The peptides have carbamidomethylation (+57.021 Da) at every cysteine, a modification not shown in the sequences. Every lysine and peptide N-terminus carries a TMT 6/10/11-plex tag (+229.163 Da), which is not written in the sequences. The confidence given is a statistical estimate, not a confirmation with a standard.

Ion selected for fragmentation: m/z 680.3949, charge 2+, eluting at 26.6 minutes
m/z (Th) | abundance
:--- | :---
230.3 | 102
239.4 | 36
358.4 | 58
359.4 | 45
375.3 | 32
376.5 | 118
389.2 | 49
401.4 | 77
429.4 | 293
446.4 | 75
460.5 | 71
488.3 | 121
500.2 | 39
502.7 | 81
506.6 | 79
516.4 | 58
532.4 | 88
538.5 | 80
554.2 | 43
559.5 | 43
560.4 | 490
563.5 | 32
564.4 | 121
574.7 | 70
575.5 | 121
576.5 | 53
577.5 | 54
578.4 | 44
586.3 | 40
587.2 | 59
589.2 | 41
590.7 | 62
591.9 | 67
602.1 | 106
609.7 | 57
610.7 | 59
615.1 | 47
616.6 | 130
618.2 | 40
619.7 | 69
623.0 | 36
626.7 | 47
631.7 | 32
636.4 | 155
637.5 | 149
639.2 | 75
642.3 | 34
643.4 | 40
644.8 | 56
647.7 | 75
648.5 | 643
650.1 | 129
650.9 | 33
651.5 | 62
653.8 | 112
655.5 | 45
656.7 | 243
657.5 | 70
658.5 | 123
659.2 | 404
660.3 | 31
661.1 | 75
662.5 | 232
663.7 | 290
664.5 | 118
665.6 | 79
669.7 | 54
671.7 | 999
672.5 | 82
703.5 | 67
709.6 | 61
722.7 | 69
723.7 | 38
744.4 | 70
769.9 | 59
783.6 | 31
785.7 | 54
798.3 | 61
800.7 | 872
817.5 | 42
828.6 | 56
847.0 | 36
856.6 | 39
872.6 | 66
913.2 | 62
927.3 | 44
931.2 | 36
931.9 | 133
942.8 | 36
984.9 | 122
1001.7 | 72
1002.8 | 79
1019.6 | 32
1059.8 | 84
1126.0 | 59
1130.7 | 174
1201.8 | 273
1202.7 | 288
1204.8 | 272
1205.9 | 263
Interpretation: AGAMPQAQK
Certainty: 99%
Mods: only the fixed ones; Elemental formula: C53[13C]8H104N14[15N]2O16S; Calculated monoisotopic mass: 1358.7746 Da; Error: +0.5 ppm; Intensity explained: 30%; Bond coverage: 8 of 8; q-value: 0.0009; Protein match: Palladin (Palld, Q9ET54); Residues the ladder does not order: none
Fragment ions: y1 at 376.5; a3 at 401.4; b3 at 429.4; b4 at 560.4; y3 at 575.5; y3 isotope at 576.5; parent-H2O^2+ at 671.7; y4 at 703.5; y5-NH3 at 783.6; b6 at 785.7; y5 at 800.7; a7 at 828.6; b7 at 856.6; y7 at 1002.8; y8 at 1059.8

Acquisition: The sample was obtained from Mus musculus. Sample details: strain: Diversity Outbred; material: heart; mixed in run: 10 mice of ages 6, 12 and 18 months, both sexes. Digestion enzyme: trypsin. Spectra from Orbitrap Fusion, fragmentation method CID. The fragment scans are low resolution (about ±0.5 m/z).